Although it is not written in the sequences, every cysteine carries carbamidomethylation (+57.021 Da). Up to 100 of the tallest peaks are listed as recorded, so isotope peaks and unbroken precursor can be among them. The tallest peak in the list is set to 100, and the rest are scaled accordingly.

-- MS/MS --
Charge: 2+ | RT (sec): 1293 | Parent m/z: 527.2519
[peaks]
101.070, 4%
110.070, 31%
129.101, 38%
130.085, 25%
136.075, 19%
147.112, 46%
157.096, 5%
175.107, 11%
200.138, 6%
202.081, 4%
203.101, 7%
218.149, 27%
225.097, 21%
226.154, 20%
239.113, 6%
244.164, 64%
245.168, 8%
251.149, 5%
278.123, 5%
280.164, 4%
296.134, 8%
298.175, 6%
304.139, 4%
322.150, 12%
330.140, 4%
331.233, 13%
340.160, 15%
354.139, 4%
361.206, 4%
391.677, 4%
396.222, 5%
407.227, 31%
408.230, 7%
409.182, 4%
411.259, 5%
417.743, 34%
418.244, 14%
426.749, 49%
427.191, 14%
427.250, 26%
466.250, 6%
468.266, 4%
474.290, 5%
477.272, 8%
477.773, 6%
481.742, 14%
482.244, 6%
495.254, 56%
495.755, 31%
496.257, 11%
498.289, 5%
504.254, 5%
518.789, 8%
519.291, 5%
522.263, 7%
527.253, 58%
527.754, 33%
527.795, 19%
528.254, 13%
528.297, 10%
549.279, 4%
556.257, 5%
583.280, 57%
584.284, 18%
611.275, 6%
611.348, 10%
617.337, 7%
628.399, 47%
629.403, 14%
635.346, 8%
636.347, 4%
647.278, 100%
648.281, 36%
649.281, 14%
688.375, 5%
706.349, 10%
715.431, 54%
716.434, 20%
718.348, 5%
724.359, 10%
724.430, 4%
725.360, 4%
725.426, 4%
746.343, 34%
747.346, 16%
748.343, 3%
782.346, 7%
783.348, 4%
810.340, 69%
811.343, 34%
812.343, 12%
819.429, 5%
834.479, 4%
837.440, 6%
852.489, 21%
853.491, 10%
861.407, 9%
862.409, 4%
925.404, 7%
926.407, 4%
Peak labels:
ion	m/z
y1+	147.112
y2+	244.164
y3+	407.227
y6++	396.222
b5+	647.278
b6+	810.340
y1-H2O+	129.101
y1-NH3+	130.085
y2-H2O+	226.154
b5-CH4SO+	583.280
b6-CH4SO+	746.343
a6+	782.346
p-CH4SO++	495.254
p++	527.253
imm Y	136.075
y2+ isotope	245.168
y3+ isotope	408.230
p-CH4SO++ isotope	495.755
p-CH4SO++ 2nd isotope	496.257
p++ isotope	527.754
p++ 2nd isotope	528.254
b5-CH4SO+ isotope	584.284
b5+ isotope	648.281
b5+ 2nd isotope	649.281
b6-CH4SO+ isotope	747.346
b6-CH4SO+ 2nd isotope	748.343
a6+ isotope	783.348
b6+ isotope	811.343
b6+ 2nd isotope	812.343
Best hit: M(ox)DRIDYPK (0.99)
PTMs: oxidation on M1
Elemental formula: C45H72N12O15S
Mass error: -6.5 ppm
Backbone bonds with an ion: 4 of 7
Observed mass: 1052.489 Da
Order not shown by the fragments: M1-D2, R3-D5

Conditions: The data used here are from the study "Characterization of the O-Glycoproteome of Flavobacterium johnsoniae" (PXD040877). Taxonomy: Flavobacterium johnsoniae UW101. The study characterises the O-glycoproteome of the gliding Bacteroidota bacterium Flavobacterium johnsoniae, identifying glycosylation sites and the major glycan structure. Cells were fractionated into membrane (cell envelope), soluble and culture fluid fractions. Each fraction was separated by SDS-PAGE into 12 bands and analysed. Proteins were subjected to digestion with trypsin. Instrument for these spectra: Orbitrap Fusion Lumos.